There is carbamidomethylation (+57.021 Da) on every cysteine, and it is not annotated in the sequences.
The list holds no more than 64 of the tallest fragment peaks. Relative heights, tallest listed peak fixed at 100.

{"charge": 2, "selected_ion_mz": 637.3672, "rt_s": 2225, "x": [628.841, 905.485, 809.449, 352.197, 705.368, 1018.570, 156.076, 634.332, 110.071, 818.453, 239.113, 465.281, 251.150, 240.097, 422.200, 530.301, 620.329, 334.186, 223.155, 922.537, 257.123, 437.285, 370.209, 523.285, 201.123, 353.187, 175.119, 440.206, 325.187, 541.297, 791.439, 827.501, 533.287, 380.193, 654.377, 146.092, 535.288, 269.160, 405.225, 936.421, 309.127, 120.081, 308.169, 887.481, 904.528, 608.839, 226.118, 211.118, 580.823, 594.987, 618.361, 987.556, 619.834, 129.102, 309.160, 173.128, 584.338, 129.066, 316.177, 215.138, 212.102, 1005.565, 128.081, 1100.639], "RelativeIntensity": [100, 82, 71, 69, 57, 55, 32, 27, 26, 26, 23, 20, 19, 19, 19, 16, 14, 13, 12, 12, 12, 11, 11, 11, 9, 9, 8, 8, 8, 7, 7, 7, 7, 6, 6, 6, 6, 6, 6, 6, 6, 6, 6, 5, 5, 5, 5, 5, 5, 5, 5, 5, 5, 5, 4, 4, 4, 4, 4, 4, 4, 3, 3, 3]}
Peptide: LTHLPQTLTIH
How sure: confident
PTMs: none; Formula: C58H96N16O16; Calculated mass: 1272.7190 Da; Precursor mass error: +0.6 ppm; Share of listed intensity explained: 37%; Bonds covered: 9 of 10; Organism: Homo sapiens; Observed mass: 1272.720 Da; Residues the ladder does not order: P5-Q6
Identified fragments:
imm. H: 110.071
y1: 156.076
b2: 215.138
y2-H2O: 251.150
y2: 269.160
b3-H2O: 334.186
b3: 352.197
y3: 370.209
y7++: 405.225
a4: 437.285
b4: 465.281
y9++: 530.301
internal PQTLT: 541.297
y10++: 580.823
y5: 584.338
internal PQTLTI: 654.377
b7: 791.439
y7: 809.449
b8: 904.528
y8: 922.537
b9-H2O: 987.556
b9: 1005.565
b10-H2O: 1100.639

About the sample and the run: Organism(s): Homo sapiens. The fragments were produced by HCD.